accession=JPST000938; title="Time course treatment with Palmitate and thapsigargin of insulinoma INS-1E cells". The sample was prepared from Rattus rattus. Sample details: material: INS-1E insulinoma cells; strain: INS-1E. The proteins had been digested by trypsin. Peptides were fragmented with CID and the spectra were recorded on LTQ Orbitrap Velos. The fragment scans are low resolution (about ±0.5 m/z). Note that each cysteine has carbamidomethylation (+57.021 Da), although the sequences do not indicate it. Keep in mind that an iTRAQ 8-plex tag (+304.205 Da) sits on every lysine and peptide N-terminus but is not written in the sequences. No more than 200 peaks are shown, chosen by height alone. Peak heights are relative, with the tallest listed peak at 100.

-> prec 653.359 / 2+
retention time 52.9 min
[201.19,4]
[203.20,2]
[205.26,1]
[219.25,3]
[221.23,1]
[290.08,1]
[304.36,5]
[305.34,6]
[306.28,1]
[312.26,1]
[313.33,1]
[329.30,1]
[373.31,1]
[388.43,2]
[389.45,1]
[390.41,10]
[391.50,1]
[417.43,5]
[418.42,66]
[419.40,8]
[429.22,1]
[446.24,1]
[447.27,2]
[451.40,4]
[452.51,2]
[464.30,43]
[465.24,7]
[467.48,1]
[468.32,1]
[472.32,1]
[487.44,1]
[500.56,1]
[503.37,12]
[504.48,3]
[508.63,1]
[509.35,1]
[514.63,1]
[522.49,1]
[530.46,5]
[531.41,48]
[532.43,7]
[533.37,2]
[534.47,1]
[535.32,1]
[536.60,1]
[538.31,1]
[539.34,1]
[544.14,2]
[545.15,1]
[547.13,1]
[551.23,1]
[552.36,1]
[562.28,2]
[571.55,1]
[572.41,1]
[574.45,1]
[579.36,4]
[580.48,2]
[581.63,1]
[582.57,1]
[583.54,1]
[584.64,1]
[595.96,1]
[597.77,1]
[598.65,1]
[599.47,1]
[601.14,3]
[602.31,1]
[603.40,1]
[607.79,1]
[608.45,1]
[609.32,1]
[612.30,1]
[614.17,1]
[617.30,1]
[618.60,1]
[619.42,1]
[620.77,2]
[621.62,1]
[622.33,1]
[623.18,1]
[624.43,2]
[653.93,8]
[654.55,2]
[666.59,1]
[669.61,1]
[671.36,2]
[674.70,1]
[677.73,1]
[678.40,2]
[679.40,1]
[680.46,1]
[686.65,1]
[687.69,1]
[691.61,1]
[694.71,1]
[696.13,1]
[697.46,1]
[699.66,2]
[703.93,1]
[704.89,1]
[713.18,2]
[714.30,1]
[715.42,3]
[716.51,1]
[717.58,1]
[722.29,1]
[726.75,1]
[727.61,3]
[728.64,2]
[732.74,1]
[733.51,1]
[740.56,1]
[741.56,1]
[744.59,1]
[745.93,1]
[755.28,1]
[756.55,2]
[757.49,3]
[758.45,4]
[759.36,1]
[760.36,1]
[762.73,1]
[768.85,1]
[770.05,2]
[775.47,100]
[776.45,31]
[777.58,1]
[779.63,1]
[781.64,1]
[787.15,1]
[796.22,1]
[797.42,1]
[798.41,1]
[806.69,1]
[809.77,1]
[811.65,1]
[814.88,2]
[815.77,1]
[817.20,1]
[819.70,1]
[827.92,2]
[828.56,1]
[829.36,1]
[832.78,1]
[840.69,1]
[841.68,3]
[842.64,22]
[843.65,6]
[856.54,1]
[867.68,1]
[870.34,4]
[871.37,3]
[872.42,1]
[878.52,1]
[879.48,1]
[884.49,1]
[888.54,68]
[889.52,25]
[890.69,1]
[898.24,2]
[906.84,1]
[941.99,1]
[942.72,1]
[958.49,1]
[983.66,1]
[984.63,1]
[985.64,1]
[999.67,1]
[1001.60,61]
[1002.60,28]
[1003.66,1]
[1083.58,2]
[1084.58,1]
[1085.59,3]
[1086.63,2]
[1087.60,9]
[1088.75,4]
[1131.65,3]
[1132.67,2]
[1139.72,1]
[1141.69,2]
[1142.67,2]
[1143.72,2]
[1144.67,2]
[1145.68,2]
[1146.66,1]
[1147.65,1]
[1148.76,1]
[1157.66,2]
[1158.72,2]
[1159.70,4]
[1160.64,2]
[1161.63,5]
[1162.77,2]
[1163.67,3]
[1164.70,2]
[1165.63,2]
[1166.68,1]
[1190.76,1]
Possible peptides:
  LLPVDCER [very strong, 99%]
Chemical formula: C49[13C]7H96N15[15N]O17S
Intensity explained: 58%
Protein: LEM domain nuclear envelope protein 2 (Lemd2, A0ABK0LKT7)
Observed mass: 1304.703 Da
Stretches of unproven order: none
Assigned peaks: 304.36 = y2; 390.41 = a1; 418.42 = b1; 419.40 = b1 iso1; 464.30 = y3; 465.24 = y3 iso1; 503.37 = a2; 531.41 = b2; 532.43 = b2 iso1; 562.28 = y4-NH3; 579.36 = y4; 580.48 = y4 iso1; 678.40 = y5; 679.40 = y5 iso1; 727.61 = b4; 728.64 = b4 iso1; 757.49 = y6-H2O; 758.45 = y6-NH3; 759.36 = y6-NH3 iso1; 775.47 = y6; 776.45 = y6 iso1; 842.64 = b5; 843.65 = b5 iso1; 888.54 = y7; 889.52 = y7 iso1; 1131.65 = b7; 1132.67 = b7 iso1